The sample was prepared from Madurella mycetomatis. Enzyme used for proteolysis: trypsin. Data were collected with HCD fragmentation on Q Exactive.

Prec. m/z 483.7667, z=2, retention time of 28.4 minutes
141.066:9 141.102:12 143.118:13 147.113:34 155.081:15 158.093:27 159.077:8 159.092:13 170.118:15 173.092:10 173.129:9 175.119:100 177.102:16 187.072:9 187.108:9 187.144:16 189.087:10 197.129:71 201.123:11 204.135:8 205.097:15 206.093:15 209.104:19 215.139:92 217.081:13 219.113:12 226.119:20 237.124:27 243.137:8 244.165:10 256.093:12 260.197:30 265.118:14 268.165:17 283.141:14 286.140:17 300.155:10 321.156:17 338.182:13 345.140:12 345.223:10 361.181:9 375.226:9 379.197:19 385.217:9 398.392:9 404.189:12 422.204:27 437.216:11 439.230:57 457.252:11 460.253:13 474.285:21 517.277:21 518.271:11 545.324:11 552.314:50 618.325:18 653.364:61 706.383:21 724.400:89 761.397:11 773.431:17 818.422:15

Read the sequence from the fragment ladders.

The precursor ion (m/z 483.7667, charge 2+) has a neutral mass of 965.519 Da.

y series, C-terminal residue first, counted from water plus a proton (19.018):
y1 175.119: +156.101 = R
y2 338.182: +163.063 = Y
y3 439.230: +101.048 = T
y4 552.314: +113.084 = L/I
y5 653.364: +101.050 = T
y6 724.400: +71.036 = A
Interval from the last y ion to the full peptide (MH+): 242.13 = a gap consistent with E + L/I, or K + N

What the steps support is [242.13 Da]ATLTYR; they leave the rest open. I and L are not distinguished.

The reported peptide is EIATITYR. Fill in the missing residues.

242.13 = EI (calculated 242.127)
Its calculated mass is 965.518 Da, and the precursor gives 965.519.

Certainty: 99%
Interpreted peaks: 155.081 [internal-AT-H2O], 158.093 [y1-NH3], 173.092 [internal-AT], 175.119 [y1], 215.139 [a2], 237.124 [internal-TY-CO], 243.137 [b2], 265.118 [internal-TY], 321.156 [y2-NH3], 338.182 [y2], 422.204 [y3-NH3], 439.230 [y3], 552.314 [y4], 653.364 [y5], 706.383 [y6-H2O], 724.400 [y6]